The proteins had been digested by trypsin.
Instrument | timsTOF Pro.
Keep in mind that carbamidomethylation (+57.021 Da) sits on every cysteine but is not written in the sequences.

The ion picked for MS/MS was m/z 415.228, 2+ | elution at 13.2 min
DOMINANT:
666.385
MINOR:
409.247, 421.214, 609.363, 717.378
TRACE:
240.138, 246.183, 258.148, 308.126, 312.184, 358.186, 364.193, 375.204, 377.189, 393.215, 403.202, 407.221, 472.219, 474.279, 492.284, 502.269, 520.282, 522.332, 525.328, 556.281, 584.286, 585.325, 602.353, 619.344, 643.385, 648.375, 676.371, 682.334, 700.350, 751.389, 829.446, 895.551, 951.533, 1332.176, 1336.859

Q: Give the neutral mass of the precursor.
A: Multiplying (m/z − 1.00728) by 2 gives a neutral mass of 828.441 Da.

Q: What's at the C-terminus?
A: Lysine, written K.

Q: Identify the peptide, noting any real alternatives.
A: {"YGSLYVK": "almost certain, 99%"}

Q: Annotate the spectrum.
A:
666.385 → y6
609.363 → y5
409.247 → y3
421.214 → b4
648.375 → y6-H2O
393.215 → a4
522.332 → y4
246.183 → y2
403.202 → b4-H2O
240.138 → internal GSL-H2O
258.148 → internal GSL
308.126 → b3
829.446 → precursor

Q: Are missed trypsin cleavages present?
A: None.

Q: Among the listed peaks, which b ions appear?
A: b3 and b4.

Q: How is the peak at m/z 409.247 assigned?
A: At m/z 409.247: y3, corresponding to the last 3 residues (YVK), charge 1+.

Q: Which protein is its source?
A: protein disulfide-isomerase (L916_06093, W2JAB3), residues 299 to 305; the same sequence is also encoded elsewhere (other genes: 3).